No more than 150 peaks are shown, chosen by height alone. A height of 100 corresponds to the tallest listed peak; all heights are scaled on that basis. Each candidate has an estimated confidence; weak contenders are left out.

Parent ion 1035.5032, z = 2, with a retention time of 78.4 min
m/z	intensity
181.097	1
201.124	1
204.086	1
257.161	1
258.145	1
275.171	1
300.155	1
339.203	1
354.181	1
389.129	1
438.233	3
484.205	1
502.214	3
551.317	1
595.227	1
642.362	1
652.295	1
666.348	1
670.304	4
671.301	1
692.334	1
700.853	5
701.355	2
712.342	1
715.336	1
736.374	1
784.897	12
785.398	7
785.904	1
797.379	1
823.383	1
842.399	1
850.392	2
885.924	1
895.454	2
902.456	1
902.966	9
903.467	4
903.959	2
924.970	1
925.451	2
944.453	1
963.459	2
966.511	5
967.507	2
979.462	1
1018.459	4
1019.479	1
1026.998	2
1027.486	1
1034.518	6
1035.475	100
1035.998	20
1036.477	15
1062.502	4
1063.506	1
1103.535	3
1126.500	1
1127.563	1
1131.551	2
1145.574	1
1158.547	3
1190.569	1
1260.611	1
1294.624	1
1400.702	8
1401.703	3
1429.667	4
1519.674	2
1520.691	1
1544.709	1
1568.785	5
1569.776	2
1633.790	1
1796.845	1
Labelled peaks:
257.161	y2-H2O
258.145	y2-NH3
275.171	y2
300.155	b3
339.203	int. PLQ
389.129	int. GQ[Deamidated]SD
438.233	y3
484.205	b5-H2O
502.214	b5
551.317	y4
652.295	b7-H2O
666.348	y5
670.304	b7
692.334	y11-NH3++
700.853	y11++
701.355	y11++ 13C
736.374	y12++
784.897	y13++
785.398	y13++ 13C
785.904	y13++ 13C2
797.379	y6
842.399	y14++
885.924	y15++
925.451	y7
1026.998	precursor-NH3++
1062.502	y8
1063.506	y8 13C
1127.563	b11-H2O
1145.574	b11
1190.569	y9
1400.702	y11
1401.703	y11 13C
1519.674	b14
1568.785	y13
1569.776	y13 13C
Interpretation: LGQ[Deamidated]SDPAPLQHQMDIYQK
Chance of being right: 99%
Chemical formula: C90H140N24O30S
Monoisotopic mass: 2068.9888 Da
Precursor mass error: +1.5 ppm
Explained intensity: 28%
Bond coverage: 13 of 17
From protein: Transketolase (TKT, P29401)
Location: 187-204
Order not shown by the fragments: L1-Q3, P8-L9, Q17-K18

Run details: This one is from Homo sapiens. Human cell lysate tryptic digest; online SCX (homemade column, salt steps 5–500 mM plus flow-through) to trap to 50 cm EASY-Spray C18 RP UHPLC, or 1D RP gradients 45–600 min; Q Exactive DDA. Sample details: run type: fraction series; material: cell lysate tryptic digest; method: 2D SCX-RP UHPLC-MS/MS, long gradients; fraction: SCX 50 mM salt step. Enzyme: trypsin. Fragmentation technique: HCD.